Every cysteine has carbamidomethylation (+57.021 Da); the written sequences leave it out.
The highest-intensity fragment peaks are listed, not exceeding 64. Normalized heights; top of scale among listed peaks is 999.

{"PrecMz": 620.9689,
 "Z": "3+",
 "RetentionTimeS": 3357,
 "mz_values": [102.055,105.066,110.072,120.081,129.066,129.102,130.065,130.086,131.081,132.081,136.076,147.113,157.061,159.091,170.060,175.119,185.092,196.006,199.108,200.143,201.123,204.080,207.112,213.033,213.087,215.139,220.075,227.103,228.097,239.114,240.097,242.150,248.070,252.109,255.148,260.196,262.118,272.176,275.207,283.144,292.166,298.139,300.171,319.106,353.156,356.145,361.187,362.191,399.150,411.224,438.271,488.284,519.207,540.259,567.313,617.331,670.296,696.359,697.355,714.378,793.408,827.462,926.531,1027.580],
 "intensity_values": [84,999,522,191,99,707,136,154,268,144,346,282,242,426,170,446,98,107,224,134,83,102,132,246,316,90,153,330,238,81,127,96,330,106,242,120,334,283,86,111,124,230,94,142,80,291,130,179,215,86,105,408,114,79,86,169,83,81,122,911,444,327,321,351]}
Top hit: SCAYTNHTVLPEALER (confident, 99%)
Elemental formula: C79H125N23O27S
Monoisotopic mass: 1859.8836 Da
Error: +0.7 ppm
Explained intensity: 35%
Bond coverage: 9 of 15
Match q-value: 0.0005
Order not fixed by the main ion series: S1-C2, Y4-H7, A13-E15
Fragment ions:
102.06	immonium E
110.07	immonium H
136.08	immonium Y
175.12	y1
220.08	a2
248.07	b2
298.14	PEA internal
319.11	b3
353.16	TNH internal
411.22	LPEA internal
488.28	y4
617.33	y5
697.36	y6-NH3
714.38	y6
827.46	y7
926.53	y8
1027.58	y9

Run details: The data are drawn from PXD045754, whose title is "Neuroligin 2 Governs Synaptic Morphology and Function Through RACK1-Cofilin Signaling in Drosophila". The sample comes from Drosophila melanogaster. Recorded for this sample: extract: affinity pull-down. Peptides were generated by digestion with trypsin. Recorded with HCD fragmentation (instrument: Q Exactive).